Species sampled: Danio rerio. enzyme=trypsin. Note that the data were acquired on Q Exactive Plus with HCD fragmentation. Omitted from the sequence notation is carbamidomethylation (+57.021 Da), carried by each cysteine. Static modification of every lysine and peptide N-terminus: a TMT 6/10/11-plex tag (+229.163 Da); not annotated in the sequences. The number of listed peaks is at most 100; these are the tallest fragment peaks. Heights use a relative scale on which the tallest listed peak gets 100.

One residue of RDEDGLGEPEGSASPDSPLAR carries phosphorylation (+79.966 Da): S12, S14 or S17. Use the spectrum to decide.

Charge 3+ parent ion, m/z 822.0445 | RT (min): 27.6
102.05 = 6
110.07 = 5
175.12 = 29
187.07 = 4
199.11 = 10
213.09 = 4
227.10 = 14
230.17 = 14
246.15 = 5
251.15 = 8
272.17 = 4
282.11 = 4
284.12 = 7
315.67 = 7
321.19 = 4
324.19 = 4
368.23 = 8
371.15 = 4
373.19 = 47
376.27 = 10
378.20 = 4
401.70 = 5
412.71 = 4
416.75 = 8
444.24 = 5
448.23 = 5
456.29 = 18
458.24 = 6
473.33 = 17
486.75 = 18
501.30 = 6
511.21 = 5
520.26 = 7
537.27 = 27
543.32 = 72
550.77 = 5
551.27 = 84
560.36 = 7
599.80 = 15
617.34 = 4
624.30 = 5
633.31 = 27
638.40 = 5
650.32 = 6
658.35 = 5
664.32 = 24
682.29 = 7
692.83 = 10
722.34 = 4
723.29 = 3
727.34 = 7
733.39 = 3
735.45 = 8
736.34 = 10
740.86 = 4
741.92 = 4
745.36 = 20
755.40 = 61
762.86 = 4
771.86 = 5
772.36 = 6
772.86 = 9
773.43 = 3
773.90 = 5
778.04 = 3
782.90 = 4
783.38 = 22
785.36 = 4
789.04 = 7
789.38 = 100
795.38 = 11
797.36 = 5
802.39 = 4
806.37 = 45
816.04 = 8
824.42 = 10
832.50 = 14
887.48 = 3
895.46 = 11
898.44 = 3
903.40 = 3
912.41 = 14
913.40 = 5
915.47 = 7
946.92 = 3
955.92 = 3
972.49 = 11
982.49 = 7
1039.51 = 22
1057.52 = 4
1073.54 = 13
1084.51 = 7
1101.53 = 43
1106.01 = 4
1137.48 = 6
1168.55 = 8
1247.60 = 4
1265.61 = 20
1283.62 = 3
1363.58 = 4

Assigned site S14: RDEDGLGEPEGSAS[+79.9663]PDSPLAR. The evidence from b12++ at 736.34 and b13++ at 771.86 fits S14 and not S12. The modification must be on S14, not on S17, to fit y5 at 543.32, y6 at 658.35 and y7 at 755.40.

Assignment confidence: very strong, 99%
Peak identities: 175.12 is y1, 246.15 is y2, 456.29 is y4, 543.32 is y5, 658.35 is y6, 755.40 is y7, 378.20 is y7++, 1137.48 is y11, 1363.58 is y13, 682.29 is y13++, 501.30 is b2, 251.15 is b2++, 315.67 is b3++, 745.36 is b4, 373.19 is b4++, 802.39 is b5, 401.70 is b5++, 915.47 is b6, 458.24 is b6++, 972.49 is b7, 486.75 is b7++, 1101.53 is b8, 551.27 is b8++, 599.80 is b9++, 664.32 is b10++, 692.83 is b11++, 736.34 is b12++, 771.86 is b13++, 824.42 is y8-H3PO4, 412.71 is y8-H3PO4++, 895.46 is y9-H3PO4, 448.23 is y9-H3PO4++, 982.49 is y10-H3PO4, 1039.51 is y11-H3PO4, 520.26 is y11-H3PO4++, 1168.55 is y12-H3PO4, 1265.61 is y13-H3PO4, 633.31 is y13-H3PO4++, 785.36 is b5-NH3, 898.44 is b6-NH3, 1084.51 is b8-NH3, 727.34 is b12-H2O++, 762.86 is b13-H2O++, 806.37 is b14-H3PO4++, 912.41 is b16-H3PO4++, 955.92 is b17-H3PO4++, 887.48 is a6, 1073.54 is a8, 789.38 is parent-H3PO4+++, 816.04 is parent-H2O+++, 187.07 is internal-GE, 199.11 is internal-EP-CO, 213.09 is internal-PD, 227.10 is internal-EP, 284.12 is internal-GEP, 371.15 is internal-PEGS, 102.05 is imm. E, 230.17 is whole tag